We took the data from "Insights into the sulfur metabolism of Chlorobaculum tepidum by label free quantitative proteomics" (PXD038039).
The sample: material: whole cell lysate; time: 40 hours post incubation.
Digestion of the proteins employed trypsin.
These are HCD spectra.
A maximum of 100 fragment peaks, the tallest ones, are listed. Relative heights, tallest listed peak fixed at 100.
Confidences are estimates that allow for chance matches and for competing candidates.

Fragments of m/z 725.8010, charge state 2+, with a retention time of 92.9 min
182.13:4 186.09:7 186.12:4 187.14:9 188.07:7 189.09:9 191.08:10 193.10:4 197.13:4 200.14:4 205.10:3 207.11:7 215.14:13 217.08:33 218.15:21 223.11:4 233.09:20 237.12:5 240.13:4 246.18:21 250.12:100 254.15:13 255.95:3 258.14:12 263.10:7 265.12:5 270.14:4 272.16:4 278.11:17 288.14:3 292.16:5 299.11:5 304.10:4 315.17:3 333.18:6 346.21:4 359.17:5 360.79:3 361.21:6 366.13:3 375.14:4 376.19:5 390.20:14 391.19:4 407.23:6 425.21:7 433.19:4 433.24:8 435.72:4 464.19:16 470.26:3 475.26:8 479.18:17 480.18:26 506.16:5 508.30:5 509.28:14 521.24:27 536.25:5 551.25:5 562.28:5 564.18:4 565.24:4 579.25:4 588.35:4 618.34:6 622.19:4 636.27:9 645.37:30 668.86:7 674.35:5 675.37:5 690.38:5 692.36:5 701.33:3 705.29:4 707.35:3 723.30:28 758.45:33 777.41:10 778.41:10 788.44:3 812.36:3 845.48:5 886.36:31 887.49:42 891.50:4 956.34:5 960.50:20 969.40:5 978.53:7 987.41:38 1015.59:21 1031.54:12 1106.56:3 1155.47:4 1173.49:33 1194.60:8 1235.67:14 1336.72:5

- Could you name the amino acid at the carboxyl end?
  Lysine, i.e. K.

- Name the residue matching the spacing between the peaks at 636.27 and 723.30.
  The peaks are 87.03 apart, matching serine (S) with residue mass 87.03.

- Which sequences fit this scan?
  NYWTYSDMGDAK (99%)

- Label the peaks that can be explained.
  200.14  y2-H2O
218.15  y2
250.12  a2
278.11  b2
304.10  internal DMG
315.17  y3-H2O
333.18  y3
366.13  internal YSD
390.20  y4
464.19  b3
521.24  y5
565.24  b4
636.27  y6
705.29  y7-H2O
723.30  y7
886.36  y8
969.40  y9-H2O
987.41  y9
1155.47  y10-H2O
1173.49  y10

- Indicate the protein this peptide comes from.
  Enoyl-[acyl-carrier-protein] reductase [NADH] (fabI, Q8KFH6), residues 160 to 171.